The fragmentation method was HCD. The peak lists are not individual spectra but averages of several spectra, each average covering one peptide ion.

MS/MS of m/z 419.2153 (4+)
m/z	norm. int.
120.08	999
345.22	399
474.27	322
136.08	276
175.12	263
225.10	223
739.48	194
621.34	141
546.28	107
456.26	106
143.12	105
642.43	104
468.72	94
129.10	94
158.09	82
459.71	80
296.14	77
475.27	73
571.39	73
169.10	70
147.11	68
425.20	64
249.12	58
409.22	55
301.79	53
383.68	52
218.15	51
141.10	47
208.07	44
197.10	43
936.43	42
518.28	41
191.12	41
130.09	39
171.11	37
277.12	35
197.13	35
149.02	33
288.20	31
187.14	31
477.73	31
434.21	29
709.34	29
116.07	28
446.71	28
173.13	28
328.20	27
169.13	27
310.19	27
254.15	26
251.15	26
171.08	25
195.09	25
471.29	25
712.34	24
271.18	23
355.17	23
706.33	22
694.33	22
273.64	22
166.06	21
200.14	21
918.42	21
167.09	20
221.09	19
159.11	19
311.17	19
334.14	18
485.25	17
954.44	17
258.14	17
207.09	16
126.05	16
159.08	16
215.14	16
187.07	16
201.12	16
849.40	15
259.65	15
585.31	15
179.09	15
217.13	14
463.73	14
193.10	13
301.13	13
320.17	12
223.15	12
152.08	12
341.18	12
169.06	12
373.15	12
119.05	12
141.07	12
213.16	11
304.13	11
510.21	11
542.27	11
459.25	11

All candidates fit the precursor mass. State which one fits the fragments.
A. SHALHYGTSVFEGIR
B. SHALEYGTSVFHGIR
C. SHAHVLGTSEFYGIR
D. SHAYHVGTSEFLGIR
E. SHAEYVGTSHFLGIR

Answer: A

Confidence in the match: 0.99
Fragment matches: 120.08 = Imm-F; 136.08 = Imm-Y; 141.07 = int. GT-18; 143.12 = int. GI-28; 158.09 = y1-17; 159.08 = int. GT; 169.06 = int. EG-18; 171.11 = int. GI; 175.12 = y1; 187.07 = int. EG; 193.10 = int. YG-28; 197.10 = a2; 207.09 = b2-18; 221.09 = int. YG; 223.15 = int. LH-28; 225.10 = b2; 249.12 = int. FE-28; 251.15 = int. LH; 271.18 = y2-17; 273.64 = b5(2+); 277.12 = int. FE; 288.20 = y2; 296.14 = b3; 301.13 = int. HY; 311.17 = y5(2+); 328.20 = y3-17; 334.14 = int. FEG; 345.22 = y3; 355.17 = b6(2+); 383.68 = b7(2+); 409.22 = b4; 425.20 = b8-18(2+); 434.21 = b8(2+); 456.26 = y4-18; 459.25 = int. HALH; 468.72 = b9-18(2+); 474.27 = y4; 475.27 = y4 iso1; 477.73 = b9(2+); 485.25 = int. ALHY; 518.28 = a5; 546.28 = b5; 621.34 = y5; 709.34 = b6; 849.40 = b8-18; 936.43 = b9-18; 954.44 = b9